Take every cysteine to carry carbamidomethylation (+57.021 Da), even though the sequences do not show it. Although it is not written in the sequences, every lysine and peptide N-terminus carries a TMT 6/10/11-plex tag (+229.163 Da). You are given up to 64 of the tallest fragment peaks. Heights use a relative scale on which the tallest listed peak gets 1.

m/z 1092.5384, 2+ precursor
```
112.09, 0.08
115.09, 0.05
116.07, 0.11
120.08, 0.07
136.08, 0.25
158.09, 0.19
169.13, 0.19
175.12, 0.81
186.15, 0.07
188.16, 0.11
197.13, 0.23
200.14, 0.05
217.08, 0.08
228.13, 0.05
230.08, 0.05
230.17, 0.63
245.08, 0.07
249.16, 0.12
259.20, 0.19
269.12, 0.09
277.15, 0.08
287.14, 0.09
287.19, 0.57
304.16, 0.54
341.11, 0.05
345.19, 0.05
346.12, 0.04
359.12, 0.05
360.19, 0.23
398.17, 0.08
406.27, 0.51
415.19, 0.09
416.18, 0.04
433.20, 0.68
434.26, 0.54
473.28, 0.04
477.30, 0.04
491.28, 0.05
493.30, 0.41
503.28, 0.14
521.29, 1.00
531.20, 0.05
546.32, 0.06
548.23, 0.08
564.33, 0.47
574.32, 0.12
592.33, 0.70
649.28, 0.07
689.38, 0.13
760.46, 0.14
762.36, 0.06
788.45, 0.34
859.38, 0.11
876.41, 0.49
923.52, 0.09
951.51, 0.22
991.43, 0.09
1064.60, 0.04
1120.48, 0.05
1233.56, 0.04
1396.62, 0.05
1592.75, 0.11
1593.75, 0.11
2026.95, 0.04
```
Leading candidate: GFSAPVYIEDNLTDEER - 99%
Precursor mass error: +1.7 ppm; Intensity explained: 94%; Bonds covered: 16 of 16; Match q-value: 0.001
Explained peaks:
175.12 y1
304.16 y2
433.20 y3
548.23 y4
649.28 y5
762.36 y6
876.41 y7
991.43 y8
1120.48 y9
1233.56 y10
1396.62 y11
1592.75 y13
287.19 b1
434.26 b2
521.29 b3
592.33 b4
689.38 b5
788.45 b6
951.51 b7
1064.60 b8
158.09 y1-17
287.14 y2-17
415.19 y3-18
416.18 y3-17
531.20 y4-17
859.38 y7-17
503.28 b3-18
574.32 b4-18
259.20 a1
406.27 a2
493.30 a3
564.33 a4
760.46 a6
923.52 a7
169.13 internal PV-28
197.13 internal PV
200.14 internal NL-28
217.08 internal TD
228.13 internal NL
230.08 internal DN
245.08 internal ED
249.16 internal YI-28
277.15 internal YI
341.11 internal EDN-18
346.12 internal TDE
359.12 internal EDN
360.19 internal PVY
473.28 internal PVYI
112.09 imm(R-17)
120.08 imm(F)
136.08 imm(Y)
230.17 whole tag
1593.75 y13 isotope

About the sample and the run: Organism: Plasmodium falciparum. Sample details: run type: fraction series; material: live cells; treatment: SC83288 dose series and vehicle (DMSO); thermal challenge temperature: 37 °C; TMT channels: 10-point SC83288 concentration range and DMSO; fraction: 8. Proteolysis was carried out with trypsin. Instrument = Q Exactive; fragmentation = HCD.